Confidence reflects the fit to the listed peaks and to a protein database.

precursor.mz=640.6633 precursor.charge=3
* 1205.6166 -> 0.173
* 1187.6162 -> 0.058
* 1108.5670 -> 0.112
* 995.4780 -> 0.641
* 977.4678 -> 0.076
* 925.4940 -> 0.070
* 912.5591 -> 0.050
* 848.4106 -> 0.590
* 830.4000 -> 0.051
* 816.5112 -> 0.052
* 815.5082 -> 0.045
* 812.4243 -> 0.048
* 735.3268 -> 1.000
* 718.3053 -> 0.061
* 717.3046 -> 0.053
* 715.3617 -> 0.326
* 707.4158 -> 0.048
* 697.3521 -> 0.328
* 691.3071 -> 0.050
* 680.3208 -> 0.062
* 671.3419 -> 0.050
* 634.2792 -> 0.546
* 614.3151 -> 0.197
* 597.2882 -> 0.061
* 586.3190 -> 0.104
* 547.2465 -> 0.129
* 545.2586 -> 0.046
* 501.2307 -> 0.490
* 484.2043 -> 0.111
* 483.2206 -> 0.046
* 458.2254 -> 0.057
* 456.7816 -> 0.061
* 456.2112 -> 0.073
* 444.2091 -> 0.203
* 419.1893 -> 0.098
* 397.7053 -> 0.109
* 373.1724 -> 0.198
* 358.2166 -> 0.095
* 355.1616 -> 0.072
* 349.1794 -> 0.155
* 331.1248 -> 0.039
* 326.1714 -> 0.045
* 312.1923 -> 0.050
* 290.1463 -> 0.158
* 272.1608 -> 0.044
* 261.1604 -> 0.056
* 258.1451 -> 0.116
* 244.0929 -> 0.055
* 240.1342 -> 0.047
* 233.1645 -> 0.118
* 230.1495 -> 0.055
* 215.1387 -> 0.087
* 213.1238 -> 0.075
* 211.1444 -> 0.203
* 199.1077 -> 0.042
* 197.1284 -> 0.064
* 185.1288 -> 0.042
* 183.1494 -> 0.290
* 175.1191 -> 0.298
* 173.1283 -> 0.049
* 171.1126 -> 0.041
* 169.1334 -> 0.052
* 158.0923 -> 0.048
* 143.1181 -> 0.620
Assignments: {"143.1181": "a1", "158.0923": "y1-NH3", "171.1126": "b1", "175.1191": "y1", "183.1494": "int. PL-CO", "197.1284": "int. IT-H2O", "199.1077": "int. TP", "211.1444": "int. PL", "215.1387": "int. IT", "230.1495": "a2", "233.1645": "int. LF-CO", "240.1342": "b2-H2O", "244.0929": "int. DAG", "258.1451": "b2", "261.1604": "int. LF", "272.1608": "int. GIT", "290.1463": "y2", "312.1923": "int. ITP", "331.1248": "int. SDAG", "355.1616": "b3-H2O", "373.1724": "b3", "419.1893": "y3", "444.2091": "b4", "483.2206": "b5-H2O", "501.2307": "b5", "547.2465": "y4", "586.3190": "a6", "614.3151": "b6", "634.2792": "y5", "697.3521": "b7-H2O", "715.3617": "b7", "718.3053": "y6-NH3", "735.3268": "y6", "830.4000": "y7-H2O", "848.4106": "y7", "925.4940": "b9", "977.4678": "y8-H2O", "995.4780": "y8", "1108.5670": "y9", "1187.6162": "y10-H2O", "1205.6166": "y10"}
Possible identities:
- (+57.02)-LSDAGITPLFLTSQEDR | probable
Matched intensity: 84% | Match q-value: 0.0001 | Neutral mass: 1918.968 Da

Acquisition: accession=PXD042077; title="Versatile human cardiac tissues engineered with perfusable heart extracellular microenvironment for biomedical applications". Sample: Sus scrofa domesticus. Conditions of this sample: material: decellularized heart extracellular matrix hydrogel. Protease used: trypsin. MS2 spectra: HCD, acquired on Q Exactive HF.